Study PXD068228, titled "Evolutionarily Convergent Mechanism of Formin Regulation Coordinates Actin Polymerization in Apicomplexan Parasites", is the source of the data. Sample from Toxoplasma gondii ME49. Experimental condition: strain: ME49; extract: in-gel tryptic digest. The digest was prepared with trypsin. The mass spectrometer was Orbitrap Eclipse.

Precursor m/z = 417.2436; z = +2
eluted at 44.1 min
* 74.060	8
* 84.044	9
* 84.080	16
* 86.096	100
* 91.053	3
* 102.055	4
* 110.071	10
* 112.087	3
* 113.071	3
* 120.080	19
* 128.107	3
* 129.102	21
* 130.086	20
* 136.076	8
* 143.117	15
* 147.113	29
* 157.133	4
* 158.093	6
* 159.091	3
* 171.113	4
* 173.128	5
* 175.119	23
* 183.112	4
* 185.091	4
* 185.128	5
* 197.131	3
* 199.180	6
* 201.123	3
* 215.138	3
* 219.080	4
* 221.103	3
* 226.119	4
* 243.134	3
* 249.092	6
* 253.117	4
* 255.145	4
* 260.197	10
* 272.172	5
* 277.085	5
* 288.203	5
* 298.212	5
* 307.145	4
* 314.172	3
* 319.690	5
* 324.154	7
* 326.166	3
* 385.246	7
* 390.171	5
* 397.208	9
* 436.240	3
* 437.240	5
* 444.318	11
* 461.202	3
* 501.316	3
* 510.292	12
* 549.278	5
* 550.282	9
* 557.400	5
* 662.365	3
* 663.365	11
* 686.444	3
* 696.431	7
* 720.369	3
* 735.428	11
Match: M(+15.99)ELALIK [99%]
Precursor error: -0.2 ppm | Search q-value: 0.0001 | Protein match: Anonymous antigen-1, putative (TGME49_312630, S8ERI9) | Taxon: Toxoplasma gondii | Measured neutral mass: 832.473 Da
Marked peaks:
* 74.060	8 = ?
* 84.044	9 = Imm-E-18
* 84.080	16 = Imm-K-17
* 86.096	100 = Imm-L/I
* 91.053	3 = ?
* 102.055	4 = Imm-E
* 110.071	10 = ?
* 112.087	3 = ?
* 113.071	3 = ?
* 120.080	19 = ?
* 128.107	3 = ?
* 129.102	21 = y1-18
* 130.086	20 = y1-17
* 136.076	8 = ?
* 143.117	15 = ?
* 147.113	29 = y1
* 157.133	4 = ?
* 158.093	6 = ?
* 159.091	3 = ?
* 171.113	4 = ?
* 173.128	5 = ?
* 175.119	23 = ?
* 183.112	4 = ?
* 185.091	4 = ?
* 185.128	5 = ?
* 197.131	3 = ?
* 199.180	6 = ?
* 201.123	3 = ?
* 215.138	3 = ?
* 219.080	4 = ?
* 221.103	3 = ?
* 226.119	4 = ?
* 243.134	3 = ?
* 249.092	6 = a2
* 253.117	4 = ?
* 255.145	4 = ?
* 260.197	10 = y2
* 272.172	5 = ?
* 277.085	5 = b2
* 288.203	5 = ?
* 298.212	5 = internal-LAL
* 307.145	4 = ?
* 314.172	3 = internal-ELA
* 319.690	5 = ?
* 324.154	7 = ?
* 326.166	3 = ?
* 385.246	7 = parent-64^2
* 390.171	5 = b3
* 397.208	9 = b4-64
* 436.240	3 = ?
* 437.240	5 = ?
* 444.318	11 = y4
* 461.202	3 = b4
* 501.316	3 = ?
* 510.292	12 = b5-64
* 549.278	5 = ?
* 550.282	9 = ?
* 557.400	5 = y5
* 662.365	3 = ?
* 663.365	11 = ?
* 686.444	3 = y6
* 696.431	7 = ?
* 720.369	3 = ?
* 735.428	11 = ?